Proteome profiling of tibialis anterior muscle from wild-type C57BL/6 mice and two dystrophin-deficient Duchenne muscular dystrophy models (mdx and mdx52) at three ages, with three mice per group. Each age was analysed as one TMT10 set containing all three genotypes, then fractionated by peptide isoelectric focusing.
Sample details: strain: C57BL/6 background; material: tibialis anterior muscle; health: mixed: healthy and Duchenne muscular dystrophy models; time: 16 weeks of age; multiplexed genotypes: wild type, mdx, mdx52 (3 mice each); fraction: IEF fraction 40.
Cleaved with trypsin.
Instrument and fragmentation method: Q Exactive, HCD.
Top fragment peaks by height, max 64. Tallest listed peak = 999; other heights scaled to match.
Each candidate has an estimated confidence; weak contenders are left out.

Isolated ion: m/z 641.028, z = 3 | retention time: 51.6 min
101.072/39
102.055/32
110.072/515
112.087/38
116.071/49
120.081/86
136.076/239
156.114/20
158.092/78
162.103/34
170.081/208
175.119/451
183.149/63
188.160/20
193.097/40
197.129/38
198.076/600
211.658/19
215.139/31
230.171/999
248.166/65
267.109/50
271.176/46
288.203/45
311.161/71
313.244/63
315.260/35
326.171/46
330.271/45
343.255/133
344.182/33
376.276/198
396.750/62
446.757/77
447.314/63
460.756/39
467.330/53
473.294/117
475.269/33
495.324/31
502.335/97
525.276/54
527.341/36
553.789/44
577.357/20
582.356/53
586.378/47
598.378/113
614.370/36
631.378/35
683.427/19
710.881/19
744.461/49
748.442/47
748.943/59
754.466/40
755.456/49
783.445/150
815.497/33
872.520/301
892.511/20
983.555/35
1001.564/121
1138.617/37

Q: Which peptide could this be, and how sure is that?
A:
* [TMT6plex]-PLDK[Succinyl]HEGALETLLR (0.90)

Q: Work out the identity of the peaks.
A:
102.06 → immonium E
110.07 → immonium H
112.09 → immonium R-NH3
158.09 → y1-NH3
175.12 → y1
230.17 → intact tag
271.18 → y2-NH3
288.20 → y2
326.17 → internal LET-H2O
344.18 → internal LET
460.76 → b5^2
502.34 → y4
525.28 → b6^2
527.34 → a3
553.79 → b7^2
631.38 → y5
744.46 → y6
755.46 → a4
783.45 → b4
815.50 → y7
872.52 → y8
983.56 → y9-H2O
1001.56 → y9
1138.62 → y10

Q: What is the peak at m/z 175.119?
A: m/z 175.119 is due to y1, that is, the last residue (R), charge 1+.